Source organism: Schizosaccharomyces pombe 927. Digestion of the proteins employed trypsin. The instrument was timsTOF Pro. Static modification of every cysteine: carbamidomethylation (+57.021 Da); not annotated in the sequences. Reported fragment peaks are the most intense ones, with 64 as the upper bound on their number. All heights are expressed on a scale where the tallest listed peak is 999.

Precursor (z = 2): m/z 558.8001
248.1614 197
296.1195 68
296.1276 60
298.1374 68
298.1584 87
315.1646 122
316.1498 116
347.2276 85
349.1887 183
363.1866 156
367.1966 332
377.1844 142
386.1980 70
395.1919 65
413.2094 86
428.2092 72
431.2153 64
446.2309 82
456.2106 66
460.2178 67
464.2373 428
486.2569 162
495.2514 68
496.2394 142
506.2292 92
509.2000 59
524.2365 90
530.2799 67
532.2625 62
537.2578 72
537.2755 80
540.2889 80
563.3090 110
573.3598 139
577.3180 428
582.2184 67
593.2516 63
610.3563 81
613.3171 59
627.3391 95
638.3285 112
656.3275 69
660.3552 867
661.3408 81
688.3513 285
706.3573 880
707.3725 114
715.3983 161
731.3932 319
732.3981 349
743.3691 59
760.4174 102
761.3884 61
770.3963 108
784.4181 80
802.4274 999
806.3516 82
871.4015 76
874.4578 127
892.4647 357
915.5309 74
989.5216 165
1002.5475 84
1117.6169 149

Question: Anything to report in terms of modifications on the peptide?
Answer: The answer is no.

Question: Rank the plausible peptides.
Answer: NSLAAPSESLK
Confidence: 99%

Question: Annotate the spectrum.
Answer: [(347.2276, "y3"), (563.3090, "y5"), (660.3552, "y6"), (731.3932, "y7"), (802.4274, "y8"), (1002.5475, "y10"), (315.1646, "b3"), (386.1980, "b4"), (784.4181, "y8-18"), (298.1374, "b3-17"), (537.2755, "b6-17")]
Likely also present: EPSVELTDTK [z=2] - y2 248.1614, y3 363.1866, y4 464.2373, y5 577.3180, y6 706.3573, b8 871.4015, y8 892.4647